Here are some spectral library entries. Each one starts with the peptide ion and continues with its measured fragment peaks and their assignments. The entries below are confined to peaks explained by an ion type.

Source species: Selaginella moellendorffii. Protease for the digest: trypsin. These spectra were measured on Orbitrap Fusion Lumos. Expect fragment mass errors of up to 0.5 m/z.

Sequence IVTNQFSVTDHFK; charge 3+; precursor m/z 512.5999
185.16	2	a2
213.13	4	b2
491.10	2	y8^2
506.75	6	prec-H2O^3
612.08	3	y10^2
647.48	4	y5
648.53	1	y5 13C
662.65	100	y11^2
712.17	12	y12^2
ID confidence: 99%

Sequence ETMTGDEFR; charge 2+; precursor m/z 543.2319
322.26	5	y2
344.21	7	b3-H2O
428.36	14	y7^2
445.21	21	b4-H2O
446.39	4	b4-H2O 13C
451.39	10	y3
534.09	100	prec-H2O^2
566.40	7	y4
623.41	38	y5
624.39	15	y5 13C
724.46	26	y6
725.47	9	y6 13C
764.51	4	b7
893.52	8	b8-H2O
894.58	4	b8-H2O 13C
ID confidence: 99%

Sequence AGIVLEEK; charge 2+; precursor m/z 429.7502
242.16	21	b3
276.24	4	y2
313.33	10	a4
341.25	26	b4
365.88	42	y6^2
387.30	3	y3-H2O
405.29	19	y3
420.52	55	prec-H2O^2
454.45	11	b5
455.39	3	b5 13C
518.40	62	y4
519.42	16	y4 13C
583.41	7	b6
584.49	3	b6 13C
617.51	100	y5
618.50	35	y5 13C
730.59	18	y6
731.60	7	y6 13C
787.62	9	y7
788.62	4	y7 13C
ID confidence: 99%